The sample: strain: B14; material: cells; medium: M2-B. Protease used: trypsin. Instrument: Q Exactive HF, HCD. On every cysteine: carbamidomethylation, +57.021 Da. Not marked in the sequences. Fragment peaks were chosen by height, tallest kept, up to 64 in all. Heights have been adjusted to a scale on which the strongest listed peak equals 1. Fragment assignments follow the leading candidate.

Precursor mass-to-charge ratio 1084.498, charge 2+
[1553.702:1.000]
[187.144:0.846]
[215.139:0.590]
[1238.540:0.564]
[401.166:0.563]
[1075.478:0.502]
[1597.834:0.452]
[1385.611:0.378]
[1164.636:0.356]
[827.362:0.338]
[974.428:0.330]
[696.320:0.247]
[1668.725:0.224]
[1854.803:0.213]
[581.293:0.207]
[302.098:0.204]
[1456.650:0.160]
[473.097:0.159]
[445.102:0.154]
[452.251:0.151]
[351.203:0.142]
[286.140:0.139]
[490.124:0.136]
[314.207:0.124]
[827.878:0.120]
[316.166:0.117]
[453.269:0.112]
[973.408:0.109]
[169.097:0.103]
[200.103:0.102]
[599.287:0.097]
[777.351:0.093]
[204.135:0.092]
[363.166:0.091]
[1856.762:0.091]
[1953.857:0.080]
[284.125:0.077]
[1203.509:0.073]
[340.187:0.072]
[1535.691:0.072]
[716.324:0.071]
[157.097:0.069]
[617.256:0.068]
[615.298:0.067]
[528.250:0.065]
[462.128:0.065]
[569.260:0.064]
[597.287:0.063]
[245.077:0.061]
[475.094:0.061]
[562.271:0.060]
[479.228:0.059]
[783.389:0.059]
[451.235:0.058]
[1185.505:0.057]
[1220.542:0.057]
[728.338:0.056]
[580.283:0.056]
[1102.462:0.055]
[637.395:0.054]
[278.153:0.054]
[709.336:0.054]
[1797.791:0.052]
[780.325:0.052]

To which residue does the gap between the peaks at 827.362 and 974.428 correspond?
Taking the difference yields 147.066, in agreement with phenylalanine (F), residue mass 147.068.

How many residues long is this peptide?
Residues: 19.

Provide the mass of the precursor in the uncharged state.
Neutral mass: 2166.981 Da; formula: (m/z − 1.00728) × 2.

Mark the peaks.
204.135: y2 | 351.203: y3 | 452.251: y4 | 581.293: y5 | 696.320: y6 | 827.362: y7 | 974.428: y8 | 1075.478: y9 | 1238.540: y10 | 1385.611: y11 | 1456.650: y12 | 1553.702: y13 | 777.351: y13²⁺ | 1668.725: y14 | 1854.803: y16 | 1953.857: y17 | 215.139: b2 | 314.207: b3 | 615.298: b6 | 783.389: b8 | 1535.691: y13-H2O | 597.287: b6-H2O | 187.144: a2 | 157.097: int(VG) | 169.097: int(PA) | 245.077: int(ED) | 284.125: int(DPA) | 286.140: int(VGE) | 302.098: int(GED) | 316.166: int(PAF) | 401.166: int(VGED) | 479.228: int(PAFY)

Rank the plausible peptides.
TIVGEDPAFYTFMDETFGK
Match confidence: high, 99%

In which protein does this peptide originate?
Putative alkyl hydroperoxide reductase/ Thiol specific antioxidant/ Mal allergen (PBR_1814, D8DUR3), residues 331 to 349.